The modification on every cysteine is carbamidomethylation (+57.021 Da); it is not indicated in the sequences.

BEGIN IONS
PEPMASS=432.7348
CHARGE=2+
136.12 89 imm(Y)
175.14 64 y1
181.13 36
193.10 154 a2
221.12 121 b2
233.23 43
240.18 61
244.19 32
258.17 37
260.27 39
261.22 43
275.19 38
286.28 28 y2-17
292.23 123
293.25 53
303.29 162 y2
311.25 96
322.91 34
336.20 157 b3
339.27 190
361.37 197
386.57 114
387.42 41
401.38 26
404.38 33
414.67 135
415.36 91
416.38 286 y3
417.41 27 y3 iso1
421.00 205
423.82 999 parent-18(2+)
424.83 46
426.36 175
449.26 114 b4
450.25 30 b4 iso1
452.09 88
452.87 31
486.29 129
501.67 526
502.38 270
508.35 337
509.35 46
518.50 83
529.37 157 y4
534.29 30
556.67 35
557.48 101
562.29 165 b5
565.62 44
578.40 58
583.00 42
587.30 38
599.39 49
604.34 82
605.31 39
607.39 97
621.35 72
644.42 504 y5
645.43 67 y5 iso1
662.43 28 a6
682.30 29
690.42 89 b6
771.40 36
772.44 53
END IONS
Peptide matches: {"GYDLIQR": 0.90}
Calculated monoisotopic mass: 863.4501 Da | Cleavages seen: 5 of 6 | Observed mass: 863.455 Da | Order taken from the database: G1-Y2

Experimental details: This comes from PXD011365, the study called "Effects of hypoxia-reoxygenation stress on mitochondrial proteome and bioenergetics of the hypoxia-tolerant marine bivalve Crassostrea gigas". The sample was prepared from Magallana gigas. Sample details: material: gill mitochondria; extract: phosphoprotein-enriched mitochondrial proteins. The digesting enzyme was trypsin. Fragments were measured at unit resolution, so match them within 0.5 m/z.